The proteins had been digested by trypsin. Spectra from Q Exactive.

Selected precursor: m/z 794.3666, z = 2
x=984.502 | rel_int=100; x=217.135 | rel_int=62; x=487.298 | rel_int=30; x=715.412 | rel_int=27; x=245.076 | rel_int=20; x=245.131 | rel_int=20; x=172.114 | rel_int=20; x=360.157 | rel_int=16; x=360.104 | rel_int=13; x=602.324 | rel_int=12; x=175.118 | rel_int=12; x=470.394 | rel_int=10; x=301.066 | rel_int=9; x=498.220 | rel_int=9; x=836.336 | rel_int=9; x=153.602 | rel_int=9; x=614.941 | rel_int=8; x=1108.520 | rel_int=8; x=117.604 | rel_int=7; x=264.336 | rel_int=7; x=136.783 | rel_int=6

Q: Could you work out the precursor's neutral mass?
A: Take the m/z, subtract 1.00728, multiply what remains by 2, and you get 1586.719 Da.

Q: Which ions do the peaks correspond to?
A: y9 984.502 | a2 217.135 | y4 487.298 | y6 715.412 | int. DE 245.076 | b2 245.131 | b3 360.157 | int. DED 360.104 | y5 602.324 | y1 175.118 | int. PGDLD 498.220

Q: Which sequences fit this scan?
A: MLDEDPGDLDAQLR
Match confidence: firm

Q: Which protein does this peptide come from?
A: Uncharacterized protein (NITMOv2_3773, A0A0K2GH35), residues 273 to 286.

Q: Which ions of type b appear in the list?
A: b2 and b3.

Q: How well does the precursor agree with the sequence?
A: The m/z calculates to 794.3696, so the error is -3.8 ppm.

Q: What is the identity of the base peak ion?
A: m/z 984.502 corresponds to y9, i.e. the last 9 residues (PGDLDAQLR), charge 1+.